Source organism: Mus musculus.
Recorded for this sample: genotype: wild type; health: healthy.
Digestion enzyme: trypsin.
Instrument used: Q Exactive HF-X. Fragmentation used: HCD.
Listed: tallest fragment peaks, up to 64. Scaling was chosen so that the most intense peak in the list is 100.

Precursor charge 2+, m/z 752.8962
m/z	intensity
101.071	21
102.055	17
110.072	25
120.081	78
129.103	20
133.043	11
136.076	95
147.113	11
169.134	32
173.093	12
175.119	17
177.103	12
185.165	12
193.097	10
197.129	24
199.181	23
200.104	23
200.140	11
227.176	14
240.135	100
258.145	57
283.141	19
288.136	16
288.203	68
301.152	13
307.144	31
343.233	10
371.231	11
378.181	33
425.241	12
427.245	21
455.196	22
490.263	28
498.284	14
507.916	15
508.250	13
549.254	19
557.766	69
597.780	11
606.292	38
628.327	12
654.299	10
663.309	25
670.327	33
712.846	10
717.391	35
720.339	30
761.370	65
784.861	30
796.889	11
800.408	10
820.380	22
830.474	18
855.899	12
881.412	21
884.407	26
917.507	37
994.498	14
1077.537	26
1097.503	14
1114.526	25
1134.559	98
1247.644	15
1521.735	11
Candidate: GSLLGC(+57.02)SINISDIR, 0.99
Elemental formula: C62H109N19O22S
Calculated mass: 1503.7715 Da
Precursor error: +4.2 ppm
Share of listed intensity explained: 31%
Bonds covered: 9 of 13
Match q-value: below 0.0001
Residues whose order the peaks leave open: G1-L3, N9-I10, S11-D12
Annotated peaks:
* 240.135 = b(3)-H2O
* 1134.559 = y(10)
* 288.203 = y(2)
* 258.145 = b(3)
* 917.507 = y(8)
* 717.391 = y(6)
* 490.263 = y(4)
* 1077.537 = y(9)
* 830.474 = y(7)
* 175.119 = y(1)
* 1247.644 = y(11)
* 371.231 = b(4)
* 133.043 = imm C(cam)
* 343.233 = a(4)